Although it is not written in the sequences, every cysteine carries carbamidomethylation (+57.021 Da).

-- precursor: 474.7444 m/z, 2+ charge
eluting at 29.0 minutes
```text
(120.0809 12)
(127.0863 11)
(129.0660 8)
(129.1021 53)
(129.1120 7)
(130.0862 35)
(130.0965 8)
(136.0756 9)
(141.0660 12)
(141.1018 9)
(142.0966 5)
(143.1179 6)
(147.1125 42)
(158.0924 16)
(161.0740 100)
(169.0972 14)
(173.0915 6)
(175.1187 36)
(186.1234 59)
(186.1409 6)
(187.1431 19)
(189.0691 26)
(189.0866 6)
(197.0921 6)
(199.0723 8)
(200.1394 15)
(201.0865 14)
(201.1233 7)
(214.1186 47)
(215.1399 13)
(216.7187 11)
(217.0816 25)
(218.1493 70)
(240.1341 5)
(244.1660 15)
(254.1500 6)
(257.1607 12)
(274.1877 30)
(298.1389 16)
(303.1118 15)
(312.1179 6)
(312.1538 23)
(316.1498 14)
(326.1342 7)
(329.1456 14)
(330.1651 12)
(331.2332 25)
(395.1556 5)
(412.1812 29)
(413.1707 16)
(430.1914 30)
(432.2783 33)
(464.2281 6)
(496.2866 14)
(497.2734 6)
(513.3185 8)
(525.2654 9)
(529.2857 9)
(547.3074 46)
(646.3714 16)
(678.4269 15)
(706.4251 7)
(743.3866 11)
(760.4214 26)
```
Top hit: GMNVDTIAK (0.99)
Elemental formula: C39H69N11O14S
Precursor error: -0.4 ppm
Explained intensity: 52%
From protein: GTPase Era (era, B4F046)
Taxon: Proteus mirabilis
Neutral mass: 947.474 Da
Stretches of unproven order: G1-M2
Fragment matches:
```text
(120.0809 12) "unassigned"
(127.0863 11) "unassigned"
(129.0660 8) "unassigned"
(129.1021 53) "y1-18"
(129.1120 7) "unassigned"
(130.0862 35) "y1-17"
(130.0965 8) "unassigned"
(136.0756 9) "unassigned"
(141.0660 12) "unassigned"
(141.1018 9) "unassigned"
(142.0966 5) "unassigned"
(143.1179 6) "unassigned"
(147.1125 42) "y1"
(158.0924 16) "unassigned"
(161.0740 100) "a2"
(169.0972 14) "unassigned"
(173.0915 6) "unassigned"
(175.1187 36) "unassigned"
(186.1234 59) "unassigned"
(186.1409 6) "unassigned"
(187.1431 19) "unassigned"
(189.0691 26) "b2"
(189.0866 6) "unassigned"
(197.0921 6) "unassigned"
(199.0723 8) "unassigned"
(200.1394 15) "y2-18"
(201.0865 14) "unassigned"
(201.1233 7) "y2-17"
(214.1186 47) "unassigned"
(215.1399 13) "unassigned"
(216.7187 11) "unassigned"
(217.0816 25) "unassigned"
(218.1493 70) "y2"
(240.1341 5) "unassigned"
(244.1660 15) "unassigned"
(254.1500 6) "unassigned"
(257.1607 12) "unassigned"
(274.1877 30) "unassigned"
(298.1389 16) "internal VDT-18"
(303.1118 15) "b3"
(312.1179 6) "unassigned"
(312.1538 23) "internal DTI-18"
(316.1498 14) "internal VDT"
(326.1342 7) "unassigned"
(329.1456 14) "internal NVD"
(330.1651 12) "internal DTI"
(331.2332 25) "y3"
(395.1556 5) "unassigned"
(412.1812 29) "unassigned"
(413.1707 16) "unassigned"
(430.1914 30) "internal NVDT"
(432.2783 33) "y4"
(464.2281 6) "unassigned"
(496.2866 14) "unassigned"
(497.2734 6) "unassigned"
(513.3185 8) "unassigned"
(525.2654 9) "unassigned"
(529.2857 9) "unassigned"
(547.3074 46) "y5"
(646.3714 16) "y6"
(678.4269 15) "unassigned"
(706.4251 7) "unassigned"
(743.3866 11) "y7-17"
(760.4214 26) "y7"
```

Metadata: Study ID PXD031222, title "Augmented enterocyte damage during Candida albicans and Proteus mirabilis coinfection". Species listed for the study: Candida albicans and Proteus mirabilis HI4320. Enzyme: trypsin. Data were collected on Q Exactive HF.